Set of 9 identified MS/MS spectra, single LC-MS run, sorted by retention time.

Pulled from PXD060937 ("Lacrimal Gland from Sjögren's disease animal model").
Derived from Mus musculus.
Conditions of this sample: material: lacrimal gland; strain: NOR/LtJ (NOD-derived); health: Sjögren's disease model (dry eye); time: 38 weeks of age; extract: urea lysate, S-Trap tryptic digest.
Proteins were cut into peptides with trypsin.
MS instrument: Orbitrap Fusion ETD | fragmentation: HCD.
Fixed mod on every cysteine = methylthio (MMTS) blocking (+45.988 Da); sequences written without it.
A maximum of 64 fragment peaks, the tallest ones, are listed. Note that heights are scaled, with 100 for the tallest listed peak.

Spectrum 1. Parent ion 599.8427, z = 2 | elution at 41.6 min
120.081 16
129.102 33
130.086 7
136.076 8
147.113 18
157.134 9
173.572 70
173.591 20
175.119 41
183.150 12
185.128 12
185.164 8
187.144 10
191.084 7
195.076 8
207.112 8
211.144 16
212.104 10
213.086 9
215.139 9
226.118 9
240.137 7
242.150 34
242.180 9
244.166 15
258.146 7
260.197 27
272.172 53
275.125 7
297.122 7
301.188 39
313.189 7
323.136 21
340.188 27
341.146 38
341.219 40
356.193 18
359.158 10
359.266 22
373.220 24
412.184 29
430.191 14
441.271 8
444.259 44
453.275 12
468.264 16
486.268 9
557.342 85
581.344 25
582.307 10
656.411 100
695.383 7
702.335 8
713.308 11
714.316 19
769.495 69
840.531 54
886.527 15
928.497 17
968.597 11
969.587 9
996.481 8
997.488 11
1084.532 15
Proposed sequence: ETQALVLAPTR (almost certain, 99%)
Marked peaks:
157.134: int AL-CO
175.119: y1
185.128: int AL
213.086: b2-H2O
313.189: int QAL
341.146: b3-H2O
356.193: y3-NH3
359.158: b3
373.220: y3
412.184: b4-H2O
430.191: b4
444.259: y4
557.342: y5
656.411: y6
769.495: y7
840.531: y8
968.597: y9

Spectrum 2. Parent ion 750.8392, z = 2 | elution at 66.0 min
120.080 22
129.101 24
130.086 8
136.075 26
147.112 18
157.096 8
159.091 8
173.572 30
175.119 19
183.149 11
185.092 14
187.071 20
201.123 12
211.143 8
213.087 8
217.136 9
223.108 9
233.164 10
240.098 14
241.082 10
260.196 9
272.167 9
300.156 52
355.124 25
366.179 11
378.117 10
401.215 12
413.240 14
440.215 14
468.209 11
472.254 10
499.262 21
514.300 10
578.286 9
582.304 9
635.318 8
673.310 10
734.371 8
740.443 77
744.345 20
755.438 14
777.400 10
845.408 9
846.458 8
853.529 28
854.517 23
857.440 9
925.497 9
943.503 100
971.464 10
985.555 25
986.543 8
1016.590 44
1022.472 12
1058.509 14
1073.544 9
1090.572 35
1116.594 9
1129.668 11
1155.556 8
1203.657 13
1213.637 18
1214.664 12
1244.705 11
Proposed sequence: EESPSNLATLCYK (highly likely, 90%)
Marked peaks:
129.101: y1-H2O
130.086: y1-NH3
136.075: immonium Y
147.112: y1
241.082: b2-H2O
578.286: y10 2+
673.310: y5
744.345: y6
857.440: y7
971.464: y8
1058.509: y9
1155.556: y10
Likely interfering peptide: SSNPMMVLQLPER, charge 2, m/z 751.38; its peaks: y1 175.119, y3 401.215, y4 514.300, y7 854.517, y8 985.555, y9 1116.594

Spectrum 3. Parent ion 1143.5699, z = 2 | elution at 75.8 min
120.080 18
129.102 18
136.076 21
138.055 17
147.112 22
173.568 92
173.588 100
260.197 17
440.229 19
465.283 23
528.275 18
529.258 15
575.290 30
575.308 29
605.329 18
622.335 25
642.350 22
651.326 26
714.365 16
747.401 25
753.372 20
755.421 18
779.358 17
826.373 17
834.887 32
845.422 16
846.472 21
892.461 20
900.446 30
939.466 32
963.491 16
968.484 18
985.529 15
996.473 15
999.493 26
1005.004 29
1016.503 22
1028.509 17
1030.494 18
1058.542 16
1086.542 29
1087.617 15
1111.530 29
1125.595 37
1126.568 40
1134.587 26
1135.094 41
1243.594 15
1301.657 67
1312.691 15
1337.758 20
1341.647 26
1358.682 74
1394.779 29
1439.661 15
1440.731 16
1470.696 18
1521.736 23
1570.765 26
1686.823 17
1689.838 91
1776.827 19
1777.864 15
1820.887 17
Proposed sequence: GPLELSPAYGPPGSALGFPESSR (highly likely, 90%)
Marked peaks:
120.080: immonium F
136.076: immonium Y
651.326: y13 2+
747.401: b8-H2O
779.358: y7
845.422: y17 2+
892.461: y8
963.491: y9
1134.587: parent-H2O 2+
1135.094: parent-H2O 2+ isotope
1301.657: y13
1341.647: y14-NH3
1358.682: y14
1521.736: y15
1689.838: y17
1776.827: y18

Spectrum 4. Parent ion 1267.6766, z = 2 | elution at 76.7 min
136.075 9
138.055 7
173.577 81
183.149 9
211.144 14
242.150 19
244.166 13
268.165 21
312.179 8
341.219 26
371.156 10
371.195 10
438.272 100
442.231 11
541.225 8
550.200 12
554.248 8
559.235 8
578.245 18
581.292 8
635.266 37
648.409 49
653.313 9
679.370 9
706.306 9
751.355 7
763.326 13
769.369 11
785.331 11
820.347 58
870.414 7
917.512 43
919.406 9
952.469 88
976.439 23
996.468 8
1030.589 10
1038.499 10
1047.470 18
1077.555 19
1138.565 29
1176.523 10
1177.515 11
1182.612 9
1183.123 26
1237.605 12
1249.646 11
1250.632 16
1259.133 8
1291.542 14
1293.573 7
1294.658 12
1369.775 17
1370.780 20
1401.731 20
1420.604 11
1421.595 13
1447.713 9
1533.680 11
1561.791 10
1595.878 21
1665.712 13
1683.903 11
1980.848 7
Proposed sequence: GIPLPTGDTSPEPELLPGDPLPPPK (highly likely, 90%)
Marked peaks:
244.166: y2
268.165: b3
341.219: y3
371.156: int PTGD
438.272: y4
559.235: int PTGDTS
581.292: int PLPTGD
648.409: y6
679.370: int PEPELL
917.512: y9
1030.589: y10
1077.555: y21 2+
1369.775: y13
1370.780: y13 isotope
1595.878: y15
Likely interfering peptide: LQEALDAEMLEDEAGVGGAGPGGACK, charge 2, m/z 1267.57; its peaks: b2 242.150, b3 371.195, b4 442.231, y6 578.245, y7 635.266, y8 706.306, y9 763.326, y10 820.347, y12 976.439, y13 1047.470, y14 1176.523, y15 1291.542, y17 1533.680

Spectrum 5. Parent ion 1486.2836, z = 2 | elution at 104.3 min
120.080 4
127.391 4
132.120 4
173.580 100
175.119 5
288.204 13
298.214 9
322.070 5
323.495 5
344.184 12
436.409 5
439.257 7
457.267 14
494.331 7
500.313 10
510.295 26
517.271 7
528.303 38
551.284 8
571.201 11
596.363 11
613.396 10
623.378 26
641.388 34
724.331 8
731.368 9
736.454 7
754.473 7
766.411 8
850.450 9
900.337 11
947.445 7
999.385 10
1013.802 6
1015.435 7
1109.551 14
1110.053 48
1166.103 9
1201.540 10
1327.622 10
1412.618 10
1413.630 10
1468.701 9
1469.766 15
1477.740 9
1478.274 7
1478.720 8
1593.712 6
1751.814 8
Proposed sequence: ETLLALLPGLSISAHQNYAEWLQEFK (highly likely, 90%)
Marked peaks:
120.080: immonium F
298.214: int LLA
344.184: b3
439.257: b4-H2O
457.267: b4
500.313: a5
510.295: b5-H2O
528.303: b5
551.284: y4
613.396: a6
623.378: b6-H2O
641.388: b6
736.454: b7-H2O
754.473: b7
850.450: y6
1109.551: y19 2+
1166.103: y20 2+
1327.622: y10

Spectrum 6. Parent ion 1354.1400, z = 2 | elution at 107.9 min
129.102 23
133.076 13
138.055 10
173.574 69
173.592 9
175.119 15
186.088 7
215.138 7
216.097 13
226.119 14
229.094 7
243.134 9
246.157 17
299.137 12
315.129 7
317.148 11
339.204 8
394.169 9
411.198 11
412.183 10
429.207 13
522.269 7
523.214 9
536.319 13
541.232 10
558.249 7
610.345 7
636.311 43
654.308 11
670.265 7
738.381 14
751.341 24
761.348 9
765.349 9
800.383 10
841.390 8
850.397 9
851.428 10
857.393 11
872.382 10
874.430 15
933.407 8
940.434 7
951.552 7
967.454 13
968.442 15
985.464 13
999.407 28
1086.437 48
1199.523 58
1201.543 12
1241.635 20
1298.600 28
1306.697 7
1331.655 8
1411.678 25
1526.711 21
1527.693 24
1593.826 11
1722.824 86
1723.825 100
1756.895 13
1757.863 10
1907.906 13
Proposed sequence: ISNGGLEEGQPVDLVLSCVDNFEAR (almost certain, 99%)
Marked peaks:
175.119: y1
186.088: int GQ
215.138: int LE-CO
226.119: int QP
229.094: int NGG
243.134: int LE
246.157: y2
315.129: int EGQ
411.198: b5-H2O
412.183: b5-NH3
429.207: b5
522.269: y4
636.311: y5
654.308: b7-NH3
751.341: y6
800.383: b8
967.454: b10-H2O
968.442: b10-NH3
985.464: b10
999.407: y8
1086.437: y9
1199.523: y10
1298.600: y11
1411.678: y12
1526.711: y13
1722.824: y15
1723.825: y15 isotope
1907.906: y17

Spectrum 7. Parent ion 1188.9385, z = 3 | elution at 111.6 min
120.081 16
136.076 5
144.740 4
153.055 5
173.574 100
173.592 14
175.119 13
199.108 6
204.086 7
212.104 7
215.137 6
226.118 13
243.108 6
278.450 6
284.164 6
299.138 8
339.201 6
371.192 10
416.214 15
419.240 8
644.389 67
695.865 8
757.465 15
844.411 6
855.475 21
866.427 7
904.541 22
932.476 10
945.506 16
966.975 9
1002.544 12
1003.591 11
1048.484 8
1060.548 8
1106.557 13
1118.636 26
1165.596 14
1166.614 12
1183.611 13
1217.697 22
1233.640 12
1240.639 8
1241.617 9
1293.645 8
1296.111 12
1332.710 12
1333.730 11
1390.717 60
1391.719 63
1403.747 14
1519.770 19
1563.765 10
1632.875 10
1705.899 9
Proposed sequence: LDAAIENIEHLLASENQAIEPQYFGLSYLFR (highly likely, 90%)
Marked peaks:
120.081: immonium F
136.076: immonium Y
175.119: y1
371.192: b4
419.240: y7-H2O 2+
695.865: y11 2+
855.475: y7
966.975: b18 2+
1002.544: y8
1106.557: b10
1165.596: y9
1293.645: y10
1332.710: b12
1390.717: y11
1391.719: y11 isotope
1403.747: b13
1519.770: y12

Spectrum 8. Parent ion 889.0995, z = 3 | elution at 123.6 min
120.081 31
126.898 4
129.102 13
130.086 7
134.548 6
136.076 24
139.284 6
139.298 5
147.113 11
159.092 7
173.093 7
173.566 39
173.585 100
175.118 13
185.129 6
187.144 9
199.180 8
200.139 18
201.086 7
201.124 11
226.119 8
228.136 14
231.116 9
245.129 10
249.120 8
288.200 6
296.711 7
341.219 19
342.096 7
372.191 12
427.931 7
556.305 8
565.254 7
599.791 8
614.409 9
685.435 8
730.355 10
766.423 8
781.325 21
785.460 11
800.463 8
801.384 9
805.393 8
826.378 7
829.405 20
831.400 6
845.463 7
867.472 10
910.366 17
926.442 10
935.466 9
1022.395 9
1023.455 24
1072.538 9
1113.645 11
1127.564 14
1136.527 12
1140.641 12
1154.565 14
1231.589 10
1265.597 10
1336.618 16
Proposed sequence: NILIMAGDEASTIAEIIEECGGLEK (highly likely, 90%)
Marked peaks:
129.102: y1-H2O
130.086: y1-NH3
147.113: y1
200.139: a2
228.136: b2
341.219: b3
781.325: y7
910.366: y8
1023.455: y9
1136.527: y10
1265.597: y11
1336.618: y12

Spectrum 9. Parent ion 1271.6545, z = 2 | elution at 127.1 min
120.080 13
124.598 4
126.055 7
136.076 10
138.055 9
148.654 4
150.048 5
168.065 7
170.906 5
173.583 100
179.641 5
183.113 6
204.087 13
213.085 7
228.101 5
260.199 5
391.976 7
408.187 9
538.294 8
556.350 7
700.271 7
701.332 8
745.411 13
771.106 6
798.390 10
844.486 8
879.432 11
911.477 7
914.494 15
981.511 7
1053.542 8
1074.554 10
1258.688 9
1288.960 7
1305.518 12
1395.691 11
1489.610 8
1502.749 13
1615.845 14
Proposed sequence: [-17.0265]-QVNTLM[+15.9949]QLLDEALTEVDQIELK (highly likely, 90%)
Marked peaks:
183.113: a2
260.199: y2
408.187: b4-H2O
745.411: y6
844.486: y7
1074.554: y9
1258.688: y11
1502.749: y13
1615.845: y14